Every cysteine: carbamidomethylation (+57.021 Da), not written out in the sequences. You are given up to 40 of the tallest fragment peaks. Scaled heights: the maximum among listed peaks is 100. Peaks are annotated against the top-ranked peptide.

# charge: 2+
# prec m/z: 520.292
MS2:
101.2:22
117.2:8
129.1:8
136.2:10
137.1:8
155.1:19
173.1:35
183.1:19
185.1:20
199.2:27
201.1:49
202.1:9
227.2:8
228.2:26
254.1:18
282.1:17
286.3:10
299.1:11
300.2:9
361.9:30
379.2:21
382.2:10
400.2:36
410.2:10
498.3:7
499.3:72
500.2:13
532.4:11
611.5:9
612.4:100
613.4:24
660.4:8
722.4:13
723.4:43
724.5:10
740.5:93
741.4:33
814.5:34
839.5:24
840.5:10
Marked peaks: y1 at 185.1, y2 at 286.3, y3 at 400.2, y4 at 499.3, y5 at 612.4, y6 at 740.5, y7 at 839.5, b2 at 201.1, b3 at 300.2, y3-H2O at 382.2, y6-H2O at 722.4, y6-NH3 at 723.4, y6-H2O^2 at 361.9, b2-H2O at 183.1, b3-H2O at 282.1, b4-H2O at 410.2, a2 at 173.1, y4+i at 500.2, y5+i at 613.4, y6-NH3+i at 724.5, y6+i at 741.4, y7+i at 840.5
Proposed peptides:
#1 EAVQLVNTR(+10) - 99%
Calculated mass: 1038.5697 Da | Explained intensity: 72% | Protein: Delta-1-pyrroline-5-carboxylate synthase (ALDH18A1, P54886) | Neutral mass: 1038.569 Da

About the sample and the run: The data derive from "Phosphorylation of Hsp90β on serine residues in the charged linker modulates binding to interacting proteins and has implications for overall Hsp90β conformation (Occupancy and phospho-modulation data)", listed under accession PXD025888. The sample was sourced from Homo sapiens. Run on Orbitrap Fusion. Fragment tolerance: 0.5 m/z.